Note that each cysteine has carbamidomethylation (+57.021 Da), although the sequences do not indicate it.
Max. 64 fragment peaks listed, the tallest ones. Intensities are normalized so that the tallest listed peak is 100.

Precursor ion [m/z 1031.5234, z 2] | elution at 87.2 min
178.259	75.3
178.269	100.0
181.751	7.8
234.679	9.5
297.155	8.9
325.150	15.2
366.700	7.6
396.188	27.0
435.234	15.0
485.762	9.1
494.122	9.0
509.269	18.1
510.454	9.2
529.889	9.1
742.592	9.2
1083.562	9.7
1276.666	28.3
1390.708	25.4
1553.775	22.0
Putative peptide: (-17.03)-QNVAIYNPSMGVSVLAPYR - 0.90
Chemical formula: C93H144N24O27S
Calculated mass: 2061.0353 Da
Matched intensity: 39%
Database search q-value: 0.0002
Source protein: Nectin-1 (NECTIN1, A0A2I3M288)
Location: 79-97
Residues whose order the peaks leave open: Q1-V3, P8-A16, P17-R19
Peak annotations: 435.234 -> y3 | 1276.666 -> y12 | 1390.708 -> y13 | 1553.775 -> y14 | 325.150 -> b3 | 396.188 -> b4 | 509.269 -> b5 | 297.155 -> a3

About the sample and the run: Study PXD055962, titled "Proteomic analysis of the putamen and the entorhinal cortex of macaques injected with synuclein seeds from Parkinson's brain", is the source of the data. Sample conditions: organism: Papio (baboon). The proteins had been digested by trypsin. Instrument: Orbitrap Fusion Lumos (fragmentation by HCD).